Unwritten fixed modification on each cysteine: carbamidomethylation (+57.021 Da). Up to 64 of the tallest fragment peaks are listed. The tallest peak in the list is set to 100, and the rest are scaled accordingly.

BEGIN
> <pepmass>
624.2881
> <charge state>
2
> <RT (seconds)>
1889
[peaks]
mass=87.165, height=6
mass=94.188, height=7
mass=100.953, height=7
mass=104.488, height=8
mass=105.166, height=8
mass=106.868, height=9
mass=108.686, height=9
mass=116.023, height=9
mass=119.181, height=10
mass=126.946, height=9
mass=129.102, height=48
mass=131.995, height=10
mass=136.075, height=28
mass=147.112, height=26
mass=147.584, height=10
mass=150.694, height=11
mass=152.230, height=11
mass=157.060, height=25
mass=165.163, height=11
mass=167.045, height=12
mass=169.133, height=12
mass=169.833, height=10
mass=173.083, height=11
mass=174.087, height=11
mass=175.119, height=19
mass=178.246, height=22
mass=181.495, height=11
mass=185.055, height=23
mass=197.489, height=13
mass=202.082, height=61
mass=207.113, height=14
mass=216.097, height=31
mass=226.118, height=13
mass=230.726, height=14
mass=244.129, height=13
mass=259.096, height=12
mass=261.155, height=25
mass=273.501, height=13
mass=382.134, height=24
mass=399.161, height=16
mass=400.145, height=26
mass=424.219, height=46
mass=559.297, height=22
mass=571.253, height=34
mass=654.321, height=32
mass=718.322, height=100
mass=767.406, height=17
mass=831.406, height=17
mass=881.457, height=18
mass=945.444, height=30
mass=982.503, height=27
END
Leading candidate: SNTNIFM[Oxidation]YNK
Match probability: 0.99
Next best: none close
Mods: oxidation on M7
Chemical formula: C54H82N14O18S
Theoretical neutral mass: 1246.5652 Da
Mass error: -2.9 ppm
Explained intensity: 61%
Backbone bonds with an ion: 8 of 9
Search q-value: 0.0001
Observed mass: 1246.562 Da
Peaks accounted for: 129.10 is y1-H2O | 136.08 is immonium Y | 147.11 is y1 | 174.09 is a2 | 185.06 is b2-NH3 | 202.08 is b2 | 216.10 is int. NT | 244.13 is y2-NH3 | 261.16 is y2 | 399.16 is b4-H2O | 400.15 is b4-NH3 | 424.22 is y3 | 571.25 is y4 | 654.32 is y5-CH4SO | 718.32 is y5 | 767.41 is y6-CH4SO | 831.41 is y6 | 945.44 is y7 | 982.50 is y8-CH4SO

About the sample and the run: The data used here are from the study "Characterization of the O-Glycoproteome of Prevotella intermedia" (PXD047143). Source organism: Prevotella intermedia ATCC 25611 = DSM 20706. The peptides come from proteins digested with trypsin. The instrument in this experiment was Orbitrap Fusion Lumos.